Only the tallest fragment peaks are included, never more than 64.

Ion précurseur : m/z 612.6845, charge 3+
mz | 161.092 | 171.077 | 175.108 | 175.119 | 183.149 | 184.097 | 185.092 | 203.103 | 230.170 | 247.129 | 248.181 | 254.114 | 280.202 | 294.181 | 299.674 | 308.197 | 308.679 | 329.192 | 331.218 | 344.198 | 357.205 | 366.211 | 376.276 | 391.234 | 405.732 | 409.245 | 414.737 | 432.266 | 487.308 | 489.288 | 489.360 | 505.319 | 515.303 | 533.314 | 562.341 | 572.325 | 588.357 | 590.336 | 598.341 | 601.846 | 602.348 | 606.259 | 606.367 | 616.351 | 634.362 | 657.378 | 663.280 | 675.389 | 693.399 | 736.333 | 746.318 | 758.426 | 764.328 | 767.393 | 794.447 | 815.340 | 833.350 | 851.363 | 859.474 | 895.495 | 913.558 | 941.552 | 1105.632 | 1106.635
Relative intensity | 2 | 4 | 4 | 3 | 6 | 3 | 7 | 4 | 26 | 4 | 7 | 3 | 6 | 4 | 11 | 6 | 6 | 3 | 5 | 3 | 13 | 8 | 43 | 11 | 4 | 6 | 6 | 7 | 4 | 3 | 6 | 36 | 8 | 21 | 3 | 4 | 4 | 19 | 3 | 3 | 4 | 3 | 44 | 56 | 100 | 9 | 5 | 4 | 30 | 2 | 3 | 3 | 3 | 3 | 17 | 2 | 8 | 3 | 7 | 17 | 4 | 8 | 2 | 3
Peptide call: (+229.16)-TTTTPPITTSTEK(+229.16)
Conf.: secure
Precursor error: +1.3 ppm
Explained intensity: 71%
Cleavages seen: 11 of 12
From protein: Visgun, isoform E (vsg, M9PHX2)
Residues: 66-78
Marked peaks: 634.362 (b4), 616.351 (b4-H2O), 606.367 (y3), 376.276 (y1), 505.319 (y2), 693.399 (y4), 230.170 (whole tag), 533.314 (b3), 895.495 (y6), 794.447 (y5), 941.552 (b7), 515.303 (b3-H2O), 185.092 (internal TT-H2O), 432.266 (b2), 308.197 (internal PPI), 409.245 (internal TPPI), 331.218 (b1), 487.308 (y2-H2O), 602.348 (y9++ 13C), 913.558 (a7), 588.357 (y3-H2O), 675.389 (y4-H2O), 175.108 (internal TT-CO), 203.103 (internal TT), 601.846 (y9++), 1106.635 (y8 13C), 1105.632 (y8)

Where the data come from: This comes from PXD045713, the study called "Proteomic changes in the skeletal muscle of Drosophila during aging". Sampled organism(s): Drosophila melanogaster. The sample: run type: fraction series; strain: w1118; material: thorax (skeletal muscle), male; mixed conditions: age 1 week and 8 weeks; fraction: 15. The enzyme used for digestion was trypsin. Fragmentation: HCD; instrument: Orbitrap Fusion.